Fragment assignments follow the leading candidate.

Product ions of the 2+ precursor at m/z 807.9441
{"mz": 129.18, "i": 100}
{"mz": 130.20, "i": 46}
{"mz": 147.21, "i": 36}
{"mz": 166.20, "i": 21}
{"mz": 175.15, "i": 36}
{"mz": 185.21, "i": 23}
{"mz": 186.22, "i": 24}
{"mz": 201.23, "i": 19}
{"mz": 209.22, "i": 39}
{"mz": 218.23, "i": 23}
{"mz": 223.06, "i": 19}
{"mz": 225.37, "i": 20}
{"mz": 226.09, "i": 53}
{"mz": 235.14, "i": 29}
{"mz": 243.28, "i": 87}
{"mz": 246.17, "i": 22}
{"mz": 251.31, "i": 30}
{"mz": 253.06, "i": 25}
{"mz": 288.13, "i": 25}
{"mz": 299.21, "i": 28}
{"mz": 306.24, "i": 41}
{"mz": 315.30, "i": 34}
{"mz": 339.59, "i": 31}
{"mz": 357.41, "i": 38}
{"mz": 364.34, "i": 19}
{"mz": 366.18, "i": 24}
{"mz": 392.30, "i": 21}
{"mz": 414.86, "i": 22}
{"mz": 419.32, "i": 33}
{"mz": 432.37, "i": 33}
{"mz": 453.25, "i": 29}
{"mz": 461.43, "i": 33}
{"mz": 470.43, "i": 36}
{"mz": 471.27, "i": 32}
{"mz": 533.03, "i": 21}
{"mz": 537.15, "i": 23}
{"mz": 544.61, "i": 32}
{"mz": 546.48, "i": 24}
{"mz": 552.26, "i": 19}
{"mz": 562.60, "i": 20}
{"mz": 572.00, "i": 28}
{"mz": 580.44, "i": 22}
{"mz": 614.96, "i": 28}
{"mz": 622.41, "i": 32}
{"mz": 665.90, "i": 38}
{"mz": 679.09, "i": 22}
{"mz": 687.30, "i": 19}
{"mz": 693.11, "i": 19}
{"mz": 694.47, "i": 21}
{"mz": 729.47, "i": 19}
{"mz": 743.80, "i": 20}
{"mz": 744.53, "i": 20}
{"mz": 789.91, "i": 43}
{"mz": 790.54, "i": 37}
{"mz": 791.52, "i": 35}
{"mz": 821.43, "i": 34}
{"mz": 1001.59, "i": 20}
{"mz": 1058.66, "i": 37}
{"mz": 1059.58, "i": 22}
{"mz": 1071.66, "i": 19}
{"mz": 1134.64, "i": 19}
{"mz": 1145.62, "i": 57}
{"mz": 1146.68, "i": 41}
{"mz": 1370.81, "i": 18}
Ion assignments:
| m/z | ion |
|---|---|
| 147.21 | y1 |
| 246.17 | y2 |
| 544.61 | y5 |
| 744.53 | y7 |
| 1001.59 | y9 |
| 1058.66 | y10 |
| 1145.62 | y11 |
| 687.30 | y13^2 |
| 243.28 | b2 |
| 357.41 | b3 |
| 470.43 | b4 |
| 1071.66 | b10 |
| 129.18 | y1-18 |
| 225.37 | b2-18 |
| 453.25 | b4-17 |
| 1059.58 | y10 iso1 |
| 1146.68 | y11 iso1 |
Proposed peptide: NKNISGKEAENALVK, 99%
Modified residues: none
Theoretical neutral mass: 1613.8737 Da
Mass error: -0.0 ppm
From protein: Serine hydroxymethyltransferase (glyA, A0A444W036)
Neutral mass: 1613.874 Da

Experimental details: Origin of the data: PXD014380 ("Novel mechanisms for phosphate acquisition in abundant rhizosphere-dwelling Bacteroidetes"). Sample source (organism): Flavobacterium sp. 316. The sample: strain: DSM2064 (UW101); treatment: phosphate replete; dose: 1.4 mM KH2PO4; medium: Minimal A medium with glucose. Enzyme used for proteolysis: trypsin. MS/MS acquired on Orbitrap Fusion ETD. Fragment tolerance: 0.5 m/z.